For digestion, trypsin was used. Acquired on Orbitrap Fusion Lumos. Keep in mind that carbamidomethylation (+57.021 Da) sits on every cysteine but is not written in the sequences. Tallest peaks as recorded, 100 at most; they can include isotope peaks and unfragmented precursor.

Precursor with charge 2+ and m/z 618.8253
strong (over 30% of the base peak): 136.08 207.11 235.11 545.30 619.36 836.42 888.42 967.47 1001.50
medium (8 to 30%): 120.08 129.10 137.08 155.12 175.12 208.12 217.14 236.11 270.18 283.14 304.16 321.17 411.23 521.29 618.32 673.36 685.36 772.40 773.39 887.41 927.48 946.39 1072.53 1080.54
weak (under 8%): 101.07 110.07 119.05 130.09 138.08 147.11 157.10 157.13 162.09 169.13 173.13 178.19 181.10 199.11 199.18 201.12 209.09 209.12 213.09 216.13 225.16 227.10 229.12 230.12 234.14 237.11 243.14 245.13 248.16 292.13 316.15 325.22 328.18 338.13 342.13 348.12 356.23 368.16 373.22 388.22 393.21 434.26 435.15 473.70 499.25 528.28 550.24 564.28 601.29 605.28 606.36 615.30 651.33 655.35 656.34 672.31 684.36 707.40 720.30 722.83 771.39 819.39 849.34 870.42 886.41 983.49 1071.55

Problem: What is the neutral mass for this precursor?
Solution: In daltons, 1235.636, from (m/z − 1.00728) × 2.

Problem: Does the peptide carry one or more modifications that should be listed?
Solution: No, there is none to report.

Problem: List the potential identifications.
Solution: {"GVLMYQPSSVR": "almost certain"}

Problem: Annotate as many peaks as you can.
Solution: 101.07 immonium Q, 129.10 a2, 136.08 immonium Y, 137.08 immonium Y M+1, 138.08 immonium Y M+2, 157.10 b2, 175.12 y1, 270.18 b3, 328.18 y6-H2O(2+), 528.28 y5-NH3, 545.30 y5, 564.28 b5, 655.35 y6-H2O, 656.34 y6-NH3, 673.36 y6, 771.39 b7-H2O, 819.39 y7-NH3, 836.42 y7, 967.47 y8, 1080.54 y9

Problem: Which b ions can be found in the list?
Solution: b2, b3 and b5.

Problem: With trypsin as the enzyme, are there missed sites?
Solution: Missed cleavages: none.

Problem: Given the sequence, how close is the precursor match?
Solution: With a calculated m/z of 618.8239, the error comes to +2.3 ppm.

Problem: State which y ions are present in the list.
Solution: y1, y5, y6, y7, y8 and y9.